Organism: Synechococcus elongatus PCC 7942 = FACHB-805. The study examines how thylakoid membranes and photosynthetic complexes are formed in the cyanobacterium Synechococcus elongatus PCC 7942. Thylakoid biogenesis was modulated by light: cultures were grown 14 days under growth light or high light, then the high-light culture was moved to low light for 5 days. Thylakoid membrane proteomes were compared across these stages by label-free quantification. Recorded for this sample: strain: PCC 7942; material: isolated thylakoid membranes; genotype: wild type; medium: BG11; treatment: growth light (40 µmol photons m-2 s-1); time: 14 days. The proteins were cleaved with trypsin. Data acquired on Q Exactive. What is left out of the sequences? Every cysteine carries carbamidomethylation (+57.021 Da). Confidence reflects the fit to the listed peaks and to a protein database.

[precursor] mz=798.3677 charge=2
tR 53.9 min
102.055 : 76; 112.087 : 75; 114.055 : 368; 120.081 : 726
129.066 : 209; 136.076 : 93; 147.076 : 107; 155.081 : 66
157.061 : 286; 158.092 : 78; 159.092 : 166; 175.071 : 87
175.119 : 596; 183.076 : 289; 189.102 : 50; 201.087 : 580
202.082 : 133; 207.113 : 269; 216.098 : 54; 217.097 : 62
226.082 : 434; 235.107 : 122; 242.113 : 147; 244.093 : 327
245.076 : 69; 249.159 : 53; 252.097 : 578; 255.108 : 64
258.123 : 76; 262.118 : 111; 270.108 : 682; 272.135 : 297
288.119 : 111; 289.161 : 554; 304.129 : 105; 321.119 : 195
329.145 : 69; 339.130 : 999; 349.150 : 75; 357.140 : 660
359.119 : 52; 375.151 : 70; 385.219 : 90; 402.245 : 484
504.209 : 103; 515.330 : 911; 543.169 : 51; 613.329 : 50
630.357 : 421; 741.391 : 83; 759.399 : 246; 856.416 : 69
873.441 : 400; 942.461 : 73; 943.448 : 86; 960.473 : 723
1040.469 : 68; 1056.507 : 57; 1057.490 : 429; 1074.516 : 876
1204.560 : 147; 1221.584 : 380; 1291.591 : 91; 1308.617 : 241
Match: (+42.01)-ASSSFNSNEDLLNR
Estimated confidence: 99%
Close rivals: n/a
Elemental formula: C65H102N20O27
Intensity explained: 82%
Bond coverage: 13 of 13
Precursor neutral mass: 1594.721 Da
Peak annotations: 515.330 -> y4, 1074.516 -> y9, 120.081 -> Imm-F, 960.473 -> y8, 270.108 -> b3-H2O, 357.140 -> b4-H2O, 175.119 -> y1, 201.087 -> b2, 289.161 -> y2, 402.245 -> y3, 226.082 -> int(NE-H2O), 1057.490 -> y9-NH3, 630.357 -> y5, 873.441 -> y7, 1221.584 -> y10, 114.055 -> b1, 244.093 -> int(NE), 272.135 -> y2-NH3, 183.076 -> b2-H2O, 157.061 -> int(SS-H2O), 207.113 -> int(SF-CO), 759.399 -> y6, 1308.617 -> y11, 1204.560 -> y10-NH3, 202.082 -> int(NS), 235.107 -> int(SF), 288.119 -> b3, 262.118 -> int(FN), 147.076 -> int(SS-CO), 504.209 -> b5-H2O, 1291.591 -> y11-NH3, 385.219 -> y3-NH3, 175.071 -> int(SS), 943.448 -> y8-NH3, 741.391 -> y6-H2O, 158.092 -> y1-NH3, 102.055 -> Imm-E, 349.150 -> int(SFN), 112.087 -> Imm-R-NH3, 942.461 -> y8-H2O, 375.151 -> b4, 856.416 -> y7-NH3, 245.076 -> int(ED), 217.097 -> int(SF-H2O), 1056.507 -> y9-H2O, 216.098 -> int(NE-CO), 359.119 -> int(NED), 613.329 -> y5-NH3